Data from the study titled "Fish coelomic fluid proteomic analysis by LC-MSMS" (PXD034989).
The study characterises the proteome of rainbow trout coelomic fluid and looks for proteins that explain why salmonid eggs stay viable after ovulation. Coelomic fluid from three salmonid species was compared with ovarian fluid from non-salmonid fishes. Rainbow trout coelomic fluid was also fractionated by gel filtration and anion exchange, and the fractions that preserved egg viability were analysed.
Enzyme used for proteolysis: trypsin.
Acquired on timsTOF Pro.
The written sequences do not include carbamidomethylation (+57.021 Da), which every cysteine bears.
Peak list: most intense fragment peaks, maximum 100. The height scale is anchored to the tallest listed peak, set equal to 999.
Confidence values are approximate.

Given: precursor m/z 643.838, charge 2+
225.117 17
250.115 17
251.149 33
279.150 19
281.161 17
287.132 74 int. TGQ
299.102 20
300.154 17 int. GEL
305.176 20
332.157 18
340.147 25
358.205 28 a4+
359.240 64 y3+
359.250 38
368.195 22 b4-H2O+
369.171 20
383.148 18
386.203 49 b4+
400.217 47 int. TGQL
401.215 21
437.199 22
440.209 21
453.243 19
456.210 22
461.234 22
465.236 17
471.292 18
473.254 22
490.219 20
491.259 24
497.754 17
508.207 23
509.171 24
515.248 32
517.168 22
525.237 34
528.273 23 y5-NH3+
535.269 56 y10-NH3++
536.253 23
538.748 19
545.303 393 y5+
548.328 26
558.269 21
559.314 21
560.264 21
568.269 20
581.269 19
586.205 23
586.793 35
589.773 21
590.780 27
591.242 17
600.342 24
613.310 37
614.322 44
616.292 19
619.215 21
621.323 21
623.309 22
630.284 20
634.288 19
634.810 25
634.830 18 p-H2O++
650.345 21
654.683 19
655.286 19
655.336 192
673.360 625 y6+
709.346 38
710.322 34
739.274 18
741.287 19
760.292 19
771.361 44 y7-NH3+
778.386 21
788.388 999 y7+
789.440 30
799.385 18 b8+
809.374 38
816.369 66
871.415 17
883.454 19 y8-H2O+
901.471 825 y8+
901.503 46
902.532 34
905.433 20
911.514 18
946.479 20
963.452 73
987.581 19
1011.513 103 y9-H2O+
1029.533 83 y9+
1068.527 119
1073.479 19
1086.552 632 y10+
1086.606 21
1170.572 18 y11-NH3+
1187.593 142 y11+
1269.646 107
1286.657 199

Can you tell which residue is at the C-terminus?
Arginine, symbol R.

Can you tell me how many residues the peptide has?
Residues: 12.

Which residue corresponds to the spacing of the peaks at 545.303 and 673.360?
Observed difference: 128.057. Matching residue: glutamine (Q). Residue mass: 128.059.

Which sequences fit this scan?
VTGQLDQGELAR
Assignment confidence: 0.99

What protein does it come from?
Hyaluronidase (GSONMT00046544001, A0A060XAV1, Oncorhynchus mykiss), residues 433 to 444 (not unique: other genes encoding it, 3).

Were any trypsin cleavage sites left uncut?
Zero missed sites.